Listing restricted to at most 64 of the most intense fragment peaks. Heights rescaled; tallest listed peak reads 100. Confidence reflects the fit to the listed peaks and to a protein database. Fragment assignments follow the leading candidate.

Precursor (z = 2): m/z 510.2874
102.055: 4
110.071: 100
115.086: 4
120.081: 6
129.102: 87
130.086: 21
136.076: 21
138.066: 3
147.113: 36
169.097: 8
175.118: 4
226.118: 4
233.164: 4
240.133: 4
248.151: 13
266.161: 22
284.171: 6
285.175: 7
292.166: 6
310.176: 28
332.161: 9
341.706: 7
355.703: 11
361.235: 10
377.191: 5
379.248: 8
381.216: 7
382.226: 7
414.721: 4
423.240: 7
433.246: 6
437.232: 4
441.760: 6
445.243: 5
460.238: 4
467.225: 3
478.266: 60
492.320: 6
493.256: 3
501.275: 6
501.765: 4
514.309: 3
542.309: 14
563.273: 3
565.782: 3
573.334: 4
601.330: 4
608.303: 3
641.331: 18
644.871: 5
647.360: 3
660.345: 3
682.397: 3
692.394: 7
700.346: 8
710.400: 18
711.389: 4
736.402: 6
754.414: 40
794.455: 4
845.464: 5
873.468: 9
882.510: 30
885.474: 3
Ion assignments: 110.071 immonium H | 129.102 y1-H2O | 130.086 y1-NH3 | 136.076 immonium Y | 147.113 y1 | 169.097 PA internal | 248.151 b2-H2O | 266.161 b2 | 292.166 y2-H2O | 310.176 y2 | 332.161 YPA internal | 355.703 b6²⁺ | 361.235 b3-H2O | 379.248 b3 | 381.216 y3 | 433.246 y7-NH3²⁺ | 437.232 b7²⁺ | 441.760 y7²⁺ | 445.243 LYPA internal | 478.266 y4 | 542.309 b4 | 641.331 y5 | 692.394 b6-H2O | 710.400 b6 | 754.414 y6 | 845.464 a7 | 873.468 b7 | 882.510 y7
Hits:
* HKLYPAYK (prob. 99%)
Theoretical neutral mass: 1018.5600 Da; Precursor error: +0.2 ppm; Share of listed intensity explained: 79%; Bonds covered: 7 of 7; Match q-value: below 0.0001; Source protein: DNA polymerase I (polA, B2UNN5); Position in protein: 73-80; Organism: Akkermansia muciniphila; Order not shown by the fragments: none

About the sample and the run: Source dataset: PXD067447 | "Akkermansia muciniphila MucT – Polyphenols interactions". Species: Akkermansia muciniphila ATCC BAA-835. Proteins were subjected to digestion with trypsin. Mass spectrometer Orbitrap Exploris 480, fragmentation HCD.